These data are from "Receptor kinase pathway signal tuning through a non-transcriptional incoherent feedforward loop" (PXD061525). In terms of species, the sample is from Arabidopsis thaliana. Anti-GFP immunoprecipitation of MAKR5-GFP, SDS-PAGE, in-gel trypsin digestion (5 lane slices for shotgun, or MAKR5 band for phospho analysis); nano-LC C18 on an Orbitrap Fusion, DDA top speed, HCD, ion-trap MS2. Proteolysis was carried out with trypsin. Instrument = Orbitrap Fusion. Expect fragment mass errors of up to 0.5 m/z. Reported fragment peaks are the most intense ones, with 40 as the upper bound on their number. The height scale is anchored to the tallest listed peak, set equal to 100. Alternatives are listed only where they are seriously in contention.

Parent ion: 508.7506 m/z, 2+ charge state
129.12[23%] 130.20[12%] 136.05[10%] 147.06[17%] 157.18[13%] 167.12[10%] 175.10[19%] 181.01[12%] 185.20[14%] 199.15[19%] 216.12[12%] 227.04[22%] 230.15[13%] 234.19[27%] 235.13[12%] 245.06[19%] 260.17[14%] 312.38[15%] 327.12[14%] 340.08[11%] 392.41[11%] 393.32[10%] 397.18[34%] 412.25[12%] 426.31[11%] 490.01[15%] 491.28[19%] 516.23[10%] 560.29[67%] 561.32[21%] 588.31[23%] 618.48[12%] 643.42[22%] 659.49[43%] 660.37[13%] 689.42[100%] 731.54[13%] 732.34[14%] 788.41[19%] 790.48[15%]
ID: EDIVYYSK
Probability correct: 0.99
Modifications: none
Monoisotopic mass: 1015.4862 Da
Matched intensity: 40%
Bonds covered: 6 of 7
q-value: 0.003
Measured neutral mass: 1015.487 Da
Order not shown by the fragments: E1-D2
Peaks accounted for: y(1) at 147.06, y(2) at 234.19, y(3) at 397.18, y(4) at 560.29, y(5) at 659.49, b(2) at 245.06, y(1)-H2O at 129.12, y(2)-H2O at 216.12, b(2)-H2O at 227.04, b(3)-H2O at 340.08, imm(Y) at 136.05, y(4) iso1 at 561.32, y(5) iso1 at 660.37